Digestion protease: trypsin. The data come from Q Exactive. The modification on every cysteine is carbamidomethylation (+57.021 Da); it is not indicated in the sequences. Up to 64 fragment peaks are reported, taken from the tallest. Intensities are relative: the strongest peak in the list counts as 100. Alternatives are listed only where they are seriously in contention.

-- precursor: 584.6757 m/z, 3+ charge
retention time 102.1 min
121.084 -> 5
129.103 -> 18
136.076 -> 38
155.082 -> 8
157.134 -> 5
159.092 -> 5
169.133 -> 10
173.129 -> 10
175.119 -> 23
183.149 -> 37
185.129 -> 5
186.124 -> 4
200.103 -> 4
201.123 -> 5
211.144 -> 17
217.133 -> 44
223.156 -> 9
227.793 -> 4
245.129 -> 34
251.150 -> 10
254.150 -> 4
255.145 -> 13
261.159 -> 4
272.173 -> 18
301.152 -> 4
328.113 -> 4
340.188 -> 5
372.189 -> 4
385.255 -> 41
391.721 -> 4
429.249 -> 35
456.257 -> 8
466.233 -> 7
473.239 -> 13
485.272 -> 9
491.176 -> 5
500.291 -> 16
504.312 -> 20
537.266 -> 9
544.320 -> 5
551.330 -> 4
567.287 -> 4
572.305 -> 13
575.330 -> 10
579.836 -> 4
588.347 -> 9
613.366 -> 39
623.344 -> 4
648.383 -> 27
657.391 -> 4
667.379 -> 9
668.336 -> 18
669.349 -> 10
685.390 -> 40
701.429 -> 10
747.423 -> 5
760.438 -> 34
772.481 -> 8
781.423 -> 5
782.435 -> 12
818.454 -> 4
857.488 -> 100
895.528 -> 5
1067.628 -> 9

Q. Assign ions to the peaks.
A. 175.119 y1+ +R, 272.173 y2+ +P, 385.255 y3+ +I, 500.291 y4+ +D, 613.366 y5+ +I, 760.438 y6+ +F, 857.488 y7+ +P, 429.249 y7++, 1067.628 y9+ +PI, 186.124 b2+ +GK, 301.152 b3+ +D, 372.189 b4+ +A, 485.272 b5+ +I, 572.305 b6+ +S, 685.390 b7+ +I, 782.435 b8+ +P, 391.721 b8++, 895.528 b9+ +I, 255.145 y2-NH3+, 667.379 b7-H2O+, 657.391 a7+, 157.134 int AI-CO, 173.129 int IS-CO, 183.149 int IP-CO, 185.129 int AI, 201.123 int IS, 211.144 int IP, 217.133 int PF-CO, 245.129 int PF, 261.159 int FI, 473.239 int PFID

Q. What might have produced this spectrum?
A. GKDAISIPIPFIDIPR
Certainty: 0.99
Probable second peptide in the scan: RDDLPALAQALAQTLR, charge 3, m/z 584.66; its peaks: 588.347 y5+, 668.336 b6+, 701.429 y6+, 781.423 b7+